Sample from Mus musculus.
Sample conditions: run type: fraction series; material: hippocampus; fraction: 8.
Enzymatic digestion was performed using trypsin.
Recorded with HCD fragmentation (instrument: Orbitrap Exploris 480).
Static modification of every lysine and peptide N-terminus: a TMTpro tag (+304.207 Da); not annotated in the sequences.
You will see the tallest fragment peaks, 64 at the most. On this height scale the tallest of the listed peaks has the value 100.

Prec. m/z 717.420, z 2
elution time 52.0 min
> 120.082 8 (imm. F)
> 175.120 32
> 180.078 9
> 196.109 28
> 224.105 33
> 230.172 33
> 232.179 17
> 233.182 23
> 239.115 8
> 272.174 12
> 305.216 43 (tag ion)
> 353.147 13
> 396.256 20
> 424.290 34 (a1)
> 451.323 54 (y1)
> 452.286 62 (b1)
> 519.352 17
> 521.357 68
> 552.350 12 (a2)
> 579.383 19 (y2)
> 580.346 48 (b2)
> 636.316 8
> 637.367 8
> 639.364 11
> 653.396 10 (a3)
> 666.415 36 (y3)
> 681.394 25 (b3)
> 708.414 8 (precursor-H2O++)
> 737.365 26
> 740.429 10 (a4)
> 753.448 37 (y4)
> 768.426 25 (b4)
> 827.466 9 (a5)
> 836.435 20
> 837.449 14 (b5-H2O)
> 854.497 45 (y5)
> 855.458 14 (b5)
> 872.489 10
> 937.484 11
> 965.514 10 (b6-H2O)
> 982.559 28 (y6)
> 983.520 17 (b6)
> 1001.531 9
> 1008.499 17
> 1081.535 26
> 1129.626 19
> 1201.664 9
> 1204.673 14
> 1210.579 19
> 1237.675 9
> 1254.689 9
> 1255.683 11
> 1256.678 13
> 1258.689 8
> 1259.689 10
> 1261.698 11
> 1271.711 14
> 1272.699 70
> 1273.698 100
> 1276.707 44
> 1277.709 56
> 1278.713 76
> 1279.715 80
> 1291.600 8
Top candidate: FQTSSQK
Estimated confidence: near certain
Calculated mass: 1432.8171 Da | Bonds covered: 6 of 6 | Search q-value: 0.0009 | From protein: Protein kinase C binding protein 1 (Zmynd8, Q80Y82) | Species: Mus musculus | Neutral mass: 1432.825 Da | Residues the ladder does not order: none